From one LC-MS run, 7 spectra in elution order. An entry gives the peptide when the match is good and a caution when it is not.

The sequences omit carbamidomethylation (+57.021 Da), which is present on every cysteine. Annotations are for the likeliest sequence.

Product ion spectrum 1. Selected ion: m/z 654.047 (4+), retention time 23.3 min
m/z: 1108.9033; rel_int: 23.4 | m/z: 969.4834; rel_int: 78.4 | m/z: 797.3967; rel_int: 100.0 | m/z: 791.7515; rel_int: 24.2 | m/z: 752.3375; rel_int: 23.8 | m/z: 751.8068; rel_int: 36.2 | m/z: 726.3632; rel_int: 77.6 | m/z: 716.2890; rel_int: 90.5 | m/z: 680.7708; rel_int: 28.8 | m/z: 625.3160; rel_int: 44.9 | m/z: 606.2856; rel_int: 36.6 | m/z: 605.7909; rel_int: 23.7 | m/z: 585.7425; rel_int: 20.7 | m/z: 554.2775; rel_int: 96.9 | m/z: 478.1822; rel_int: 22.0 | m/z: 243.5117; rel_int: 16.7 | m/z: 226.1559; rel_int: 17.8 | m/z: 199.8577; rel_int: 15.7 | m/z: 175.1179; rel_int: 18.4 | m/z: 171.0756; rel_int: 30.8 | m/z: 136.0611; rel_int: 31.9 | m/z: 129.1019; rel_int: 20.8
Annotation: 175.1179 is y(1), 554.2775 is y(5), 625.3160 is y(6), 726.3632 is y(7), 797.3967 is y(8), 969.4834 is y(10), 680.7708 is b(15)++, 716.2890 is b(16)++, 751.8068 is b(17)++
Candidate: NT(+79.97)PHRGSSAGGGGSGAAAATAATAGGQHR [low] / NTPHRGSS(+79.97)AGGGGSGAAAATAATAGGQHR [very low] / NTPHRGS(+79.97)SAGGGGSGAAAATAATAGGQHR [very low] / NTPHRGSSAGGGGS(+79.97)GAAAATAATAGGQHR [very low]
Too few site-determining ions to place the modification firmly.
Taxon: Homo sapiens; Observed mass: 2612.159 Da

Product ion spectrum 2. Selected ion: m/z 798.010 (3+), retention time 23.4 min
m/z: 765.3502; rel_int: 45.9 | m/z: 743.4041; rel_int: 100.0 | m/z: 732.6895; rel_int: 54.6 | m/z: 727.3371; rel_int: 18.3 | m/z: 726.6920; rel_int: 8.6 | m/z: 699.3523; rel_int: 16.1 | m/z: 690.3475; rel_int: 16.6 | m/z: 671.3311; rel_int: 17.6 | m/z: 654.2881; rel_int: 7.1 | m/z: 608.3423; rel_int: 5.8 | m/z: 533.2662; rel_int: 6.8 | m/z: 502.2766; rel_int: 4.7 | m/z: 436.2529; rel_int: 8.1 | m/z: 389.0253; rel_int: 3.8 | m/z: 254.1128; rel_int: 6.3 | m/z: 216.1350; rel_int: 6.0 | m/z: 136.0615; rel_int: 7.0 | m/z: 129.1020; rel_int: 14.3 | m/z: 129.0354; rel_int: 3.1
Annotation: 533.2662 is y(5), 743.4041 is y(7), 436.2529 is y(8)++, 608.3423 is y(11)++, 254.1128 is b(3)-H3PO4, 765.3502 is p-H3PO4+++, 216.1350 is int. SK
Candidate: S(+79.97)PSDAGRS(+79.97)SGDESKKPLPSSSR [very low] / S(+79.97)PSDAGRSS(+79.97)GDESKKPLPSSSR [very low] / S(+79.97)PS(+79.97)DAGRSSGDESKKPLPSSSR [very low]
Too few site-determining ions to place the modification firmly.
Observed mass: 2391.008 Da

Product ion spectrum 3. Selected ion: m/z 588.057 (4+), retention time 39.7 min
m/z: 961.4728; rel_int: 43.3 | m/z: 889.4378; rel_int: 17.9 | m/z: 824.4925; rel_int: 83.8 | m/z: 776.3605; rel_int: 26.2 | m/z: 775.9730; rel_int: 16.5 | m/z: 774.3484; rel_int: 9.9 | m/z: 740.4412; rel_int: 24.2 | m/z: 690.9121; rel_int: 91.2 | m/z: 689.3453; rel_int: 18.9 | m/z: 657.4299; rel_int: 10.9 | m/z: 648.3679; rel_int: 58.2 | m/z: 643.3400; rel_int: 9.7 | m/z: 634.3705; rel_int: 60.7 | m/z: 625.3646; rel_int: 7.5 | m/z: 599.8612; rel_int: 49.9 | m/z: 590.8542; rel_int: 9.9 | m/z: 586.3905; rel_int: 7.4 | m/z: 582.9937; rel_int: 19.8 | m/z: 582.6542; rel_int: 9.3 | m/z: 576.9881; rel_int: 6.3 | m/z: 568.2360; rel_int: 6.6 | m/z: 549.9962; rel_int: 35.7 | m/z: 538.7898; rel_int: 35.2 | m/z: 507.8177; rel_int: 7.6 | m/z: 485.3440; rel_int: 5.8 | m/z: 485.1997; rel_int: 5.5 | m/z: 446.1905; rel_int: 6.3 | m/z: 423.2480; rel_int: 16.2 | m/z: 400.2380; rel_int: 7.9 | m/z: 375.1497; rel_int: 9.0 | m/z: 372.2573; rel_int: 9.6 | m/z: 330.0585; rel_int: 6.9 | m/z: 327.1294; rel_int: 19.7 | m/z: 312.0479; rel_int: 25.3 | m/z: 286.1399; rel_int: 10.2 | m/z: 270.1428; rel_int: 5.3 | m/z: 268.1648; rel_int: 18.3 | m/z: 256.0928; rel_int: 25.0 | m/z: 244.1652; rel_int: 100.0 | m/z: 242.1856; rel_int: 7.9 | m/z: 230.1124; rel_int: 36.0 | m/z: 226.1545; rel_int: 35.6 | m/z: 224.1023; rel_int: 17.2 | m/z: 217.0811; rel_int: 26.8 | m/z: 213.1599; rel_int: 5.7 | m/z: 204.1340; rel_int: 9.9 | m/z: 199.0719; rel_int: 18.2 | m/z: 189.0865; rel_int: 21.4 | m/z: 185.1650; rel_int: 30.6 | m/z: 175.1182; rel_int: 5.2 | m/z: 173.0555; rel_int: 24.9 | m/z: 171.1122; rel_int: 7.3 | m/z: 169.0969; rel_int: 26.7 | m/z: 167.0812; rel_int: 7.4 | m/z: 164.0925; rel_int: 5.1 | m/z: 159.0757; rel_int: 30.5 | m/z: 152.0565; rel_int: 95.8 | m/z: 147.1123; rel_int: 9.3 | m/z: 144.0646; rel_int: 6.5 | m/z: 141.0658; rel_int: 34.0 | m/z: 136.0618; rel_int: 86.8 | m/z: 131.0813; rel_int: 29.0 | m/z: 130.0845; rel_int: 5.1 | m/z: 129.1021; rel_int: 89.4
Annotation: 147.1123 is y(1), 244.1652 is y(2), 372.2573 is y(3), 485.3440 is y(4), 586.3905 is y(5), 657.4299 is y(6), 507.8177 is y(9)++, 599.8612 is y(11)++, 400.2380 is y(11)+++, 582.6542 is y(16)+++, 159.0757 is b(2), 375.1497 is b(4), 129.1021 is y(1)-H2O, 130.0845 is y(1)-NH3, 226.1545 is y(2)-H2O, 590.8542 is y(11)-H2O++, 634.3705 is y(12)-H3PO4++, 690.9121 is y(13)-H3PO4++, 740.4412 is y(14)-H3PO4++, 824.4925 is y(16)-H3PO4++, 141.0658 is b(2)-H2O, 256.0928 is b(3)-H2O, 485.1997 is b(5)-H2O, 774.3484 is b(15)-NH3++, 131.0813 is a(2), 169.0969 is int. PA, 171.1122 is int. AV, 185.1650 is int. VL-CO, 189.0865 is int. TD-CO, 199.0719 is int. TD-H2O, 213.1599 is int. VL, 217.0811 is int. TD, 230.1124 is int. TQ, 242.1856 is int. LK, 268.1648 is int. PAV, 270.1428 is int. TPA
Candidate: GTDTQTPAVLS(+79.97)PSKTQATLKPK [fairly high]
Theoretical neutral mass: 2348.1989 Da; Taxon: Homo sapiens; Observed mass: 2348.199 Da

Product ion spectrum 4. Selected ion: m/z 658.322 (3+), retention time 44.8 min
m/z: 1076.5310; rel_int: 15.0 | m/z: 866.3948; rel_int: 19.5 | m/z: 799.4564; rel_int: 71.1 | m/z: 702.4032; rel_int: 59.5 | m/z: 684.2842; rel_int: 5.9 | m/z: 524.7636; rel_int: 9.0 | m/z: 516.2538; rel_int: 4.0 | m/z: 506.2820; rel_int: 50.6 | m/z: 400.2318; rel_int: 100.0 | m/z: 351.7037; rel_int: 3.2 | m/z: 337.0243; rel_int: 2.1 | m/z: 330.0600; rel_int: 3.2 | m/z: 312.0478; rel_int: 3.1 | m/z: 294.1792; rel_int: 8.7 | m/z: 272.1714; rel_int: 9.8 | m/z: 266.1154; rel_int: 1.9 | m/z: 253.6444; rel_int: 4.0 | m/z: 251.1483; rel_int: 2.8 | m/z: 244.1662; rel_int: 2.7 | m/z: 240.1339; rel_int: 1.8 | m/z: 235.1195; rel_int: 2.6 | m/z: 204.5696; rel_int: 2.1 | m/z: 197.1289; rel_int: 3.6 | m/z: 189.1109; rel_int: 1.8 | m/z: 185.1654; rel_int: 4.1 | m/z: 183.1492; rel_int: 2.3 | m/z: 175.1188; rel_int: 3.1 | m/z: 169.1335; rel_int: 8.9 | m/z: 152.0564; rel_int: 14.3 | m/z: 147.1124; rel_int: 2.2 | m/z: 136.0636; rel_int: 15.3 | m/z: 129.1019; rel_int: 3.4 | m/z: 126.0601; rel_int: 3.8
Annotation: 175.1188 is y(1), 272.1714 is y(2), 506.2820 is y(4), 253.6444 is y(4)++, 702.4032 is y(6), 351.7037 is y(6)++, 799.4564 is y(7), 400.2318 is y(7)++, 684.2842 is b(6), 866.3948 is b(8)-H3PO4, 1076.5310 is b(10)-H3PO4, 169.1335 is int. PV-CO, 197.1289 is int. PV, 235.1195 is int. PH, 251.1483 is int. HI, 294.1792 is int. PPV
Candidate: GNNFNHIS(+79.97)PIPPVPHPR [fairly high]
Theoretical neutral mass: 1971.9469 Da; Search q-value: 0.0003; Taxon: Homo sapiens; Observed mass: 1971.944 Da

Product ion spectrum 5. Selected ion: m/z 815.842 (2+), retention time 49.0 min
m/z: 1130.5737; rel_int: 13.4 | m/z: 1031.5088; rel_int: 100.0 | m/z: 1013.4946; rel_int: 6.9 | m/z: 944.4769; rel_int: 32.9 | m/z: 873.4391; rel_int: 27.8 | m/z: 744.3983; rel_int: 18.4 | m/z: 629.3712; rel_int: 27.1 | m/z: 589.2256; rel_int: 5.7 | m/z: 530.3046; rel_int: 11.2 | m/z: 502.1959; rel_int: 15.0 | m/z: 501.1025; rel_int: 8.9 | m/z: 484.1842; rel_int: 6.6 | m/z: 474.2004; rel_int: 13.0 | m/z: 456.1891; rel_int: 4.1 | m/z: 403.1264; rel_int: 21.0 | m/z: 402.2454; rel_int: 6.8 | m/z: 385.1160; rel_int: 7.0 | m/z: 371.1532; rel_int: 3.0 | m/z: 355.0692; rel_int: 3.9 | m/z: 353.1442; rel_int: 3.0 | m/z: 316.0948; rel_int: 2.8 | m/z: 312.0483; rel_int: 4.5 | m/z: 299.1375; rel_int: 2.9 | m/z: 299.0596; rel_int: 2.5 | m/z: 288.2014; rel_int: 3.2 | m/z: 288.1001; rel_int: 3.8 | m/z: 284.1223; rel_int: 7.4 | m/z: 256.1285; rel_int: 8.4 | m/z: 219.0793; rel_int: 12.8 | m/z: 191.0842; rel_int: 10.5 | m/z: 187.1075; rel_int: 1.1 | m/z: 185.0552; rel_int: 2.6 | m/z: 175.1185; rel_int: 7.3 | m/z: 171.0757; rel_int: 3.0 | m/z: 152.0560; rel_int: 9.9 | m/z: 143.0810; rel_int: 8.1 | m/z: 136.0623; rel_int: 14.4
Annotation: 175.1185 is y(1), 288.2014 is y(2), 402.2454 is y(3), 530.3046 is y(4), 629.3712 is y(5), 744.3983 is y(6), 873.4391 is y(7), 944.4769 is y(8), 1031.5088 is y(9), 1130.5737 is y(10), 219.0793 is b(2), 501.1025 is b(4), 1013.4946 is y(9)-H2O, 288.1001 is b(3)-H3PO4, 403.1264 is b(4)-H3PO4, 502.1959 is b(5)-H3PO4, 589.2256 is b(6)-H3PO4, 191.0842 is a(2), 187.1075 is int. VS
Candidate: SMS(+79.97)DVSAEDVQNLR [fairly high]
Theoretical neutral mass: 1629.6706 Da; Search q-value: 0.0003; Taxon: Homo sapiens; Observed mass: 1629.669 Da

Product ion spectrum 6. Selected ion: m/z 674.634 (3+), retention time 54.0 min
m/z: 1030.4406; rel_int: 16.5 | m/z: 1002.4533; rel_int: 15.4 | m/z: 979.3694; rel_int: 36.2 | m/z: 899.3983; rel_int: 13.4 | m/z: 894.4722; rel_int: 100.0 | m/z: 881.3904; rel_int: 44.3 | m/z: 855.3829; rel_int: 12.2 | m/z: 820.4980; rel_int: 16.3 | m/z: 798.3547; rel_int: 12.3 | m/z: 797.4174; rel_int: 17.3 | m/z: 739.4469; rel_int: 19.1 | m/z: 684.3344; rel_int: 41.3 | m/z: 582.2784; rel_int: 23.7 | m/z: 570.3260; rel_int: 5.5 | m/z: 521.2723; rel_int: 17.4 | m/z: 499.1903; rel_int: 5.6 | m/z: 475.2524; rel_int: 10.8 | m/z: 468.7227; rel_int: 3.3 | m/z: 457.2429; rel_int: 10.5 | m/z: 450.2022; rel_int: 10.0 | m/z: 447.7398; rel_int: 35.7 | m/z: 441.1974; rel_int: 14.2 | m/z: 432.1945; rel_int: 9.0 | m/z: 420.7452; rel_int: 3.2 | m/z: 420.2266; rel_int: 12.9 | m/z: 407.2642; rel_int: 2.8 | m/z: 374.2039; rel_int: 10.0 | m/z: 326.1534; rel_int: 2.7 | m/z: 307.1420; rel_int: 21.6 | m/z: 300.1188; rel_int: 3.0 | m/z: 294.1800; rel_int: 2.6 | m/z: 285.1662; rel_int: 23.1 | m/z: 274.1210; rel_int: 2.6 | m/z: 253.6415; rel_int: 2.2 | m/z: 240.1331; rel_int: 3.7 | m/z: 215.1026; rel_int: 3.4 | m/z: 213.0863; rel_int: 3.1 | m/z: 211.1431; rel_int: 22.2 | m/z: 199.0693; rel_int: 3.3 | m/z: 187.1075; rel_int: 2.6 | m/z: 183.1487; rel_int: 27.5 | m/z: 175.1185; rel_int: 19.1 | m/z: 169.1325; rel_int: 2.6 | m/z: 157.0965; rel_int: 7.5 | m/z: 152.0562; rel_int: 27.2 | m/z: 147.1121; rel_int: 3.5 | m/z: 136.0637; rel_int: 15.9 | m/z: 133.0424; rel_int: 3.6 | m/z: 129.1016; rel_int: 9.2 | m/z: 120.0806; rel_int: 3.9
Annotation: 147.1121 is y(1), 307.1420 is y(2), 420.2266 is y(3), 521.2723 is y(4), 684.3344 is y(5), 797.4174 is y(6), 894.4722 is y(7), 447.7398 is y(7)++, 285.1662 is b(2), 499.1903 is b(8)++, 129.1016 is y(1)-H2O, 582.2784 is b(5)-H3PO4, 798.3547 is b(7)-H3PO4, 899.3983 is b(8)-H3PO4, 979.3694 is b(8)-H2O, 450.2022 is b(8)-H3PO4++, 1030.4406 is b(9)-H3PO4, 183.1487 is int. PL-CO, 211.1431 is int. PL, 274.1210 is int. LC, 374.2039 is int. PLY, 475.2524 is int. PLYT, 133.0424 is immonium C(cam)
Candidate: RQPS(+79.97)MSETMPLYTLCK [medium] / RQPSMS(+79.97)ETMPLYTLCK [very low]
Too few site-determining ions to place the modification firmly.
Taxon: Homo sapiens; Observed mass: 2020.880 Da

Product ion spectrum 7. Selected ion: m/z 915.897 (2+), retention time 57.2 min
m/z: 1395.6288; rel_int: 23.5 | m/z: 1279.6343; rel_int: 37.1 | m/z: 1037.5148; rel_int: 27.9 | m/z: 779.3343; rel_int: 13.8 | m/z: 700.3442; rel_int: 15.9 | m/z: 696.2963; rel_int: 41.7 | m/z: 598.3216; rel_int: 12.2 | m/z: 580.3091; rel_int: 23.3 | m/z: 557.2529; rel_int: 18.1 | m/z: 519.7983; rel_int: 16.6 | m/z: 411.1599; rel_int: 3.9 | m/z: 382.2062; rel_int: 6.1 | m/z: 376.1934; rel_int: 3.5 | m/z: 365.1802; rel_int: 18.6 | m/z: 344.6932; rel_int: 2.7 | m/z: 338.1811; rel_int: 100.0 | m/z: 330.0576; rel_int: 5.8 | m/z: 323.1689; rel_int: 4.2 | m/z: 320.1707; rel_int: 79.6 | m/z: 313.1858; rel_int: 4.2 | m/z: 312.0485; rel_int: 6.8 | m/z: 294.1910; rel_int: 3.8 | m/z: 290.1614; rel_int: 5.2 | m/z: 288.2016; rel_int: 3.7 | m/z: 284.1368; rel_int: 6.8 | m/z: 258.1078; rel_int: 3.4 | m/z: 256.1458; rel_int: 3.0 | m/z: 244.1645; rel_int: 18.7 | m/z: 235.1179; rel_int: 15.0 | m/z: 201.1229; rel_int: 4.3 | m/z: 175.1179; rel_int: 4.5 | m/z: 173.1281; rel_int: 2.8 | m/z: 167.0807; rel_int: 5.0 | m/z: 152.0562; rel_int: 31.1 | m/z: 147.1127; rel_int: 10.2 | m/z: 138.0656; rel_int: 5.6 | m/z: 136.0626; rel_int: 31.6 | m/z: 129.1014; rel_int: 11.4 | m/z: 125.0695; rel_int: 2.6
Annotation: 147.1127 is y(1), 244.1645 is y(2), 411.1599 is y(3), 696.2963 is y(6), 201.1229 is b(2), 338.1811 is b(3), 129.1014 is y(1)-H2O, 313.1858 is y(3)-H3PO4, 598.3216 is y(6)-H3PO4, 779.3343 is y(7)-H3PO4, 1395.6288 is y(12)-H3PO4, 320.1707 is b(3)-H2O, 1037.5148 is b(9)-H3PO4, 173.1281 is a(2), 235.1179 is int. HP, 256.1458 is int. PW-CO, 284.1368 is int. PW
Candidate: SLHPWYGIT(+79.97)PTSS(+79.97)PK [fairly high]
Theoretical neutral mass: 1829.7791 Da; Taxon: Homo sapiens; Observed mass: 1829.779 Da

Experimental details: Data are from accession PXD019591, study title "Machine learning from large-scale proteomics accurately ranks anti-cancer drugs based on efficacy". Origin (species): Homo sapiens. Proteomic and phosphoproteomic profiling of a panel of AML, esophageal and hepatocellular carcinoma cell lines, each grown in three independent cultures, to train a machine learning model that ranks anti-cancer drugs by efficacy. Runs are basal profiles without drug treatment. Urea lysis, trypsin digestion, Oasis HLB desalting, TiO2 phosphopeptide enrichment; LC-MS/MS on Dionex UltiMate 3000 with Q Exactive Plus, 60 min gradient, data-dependent HCD acquisition. Sample details: material: cancer cell line. Digestion enzyme: trypsin. Data acquired on Q Exactive Plus.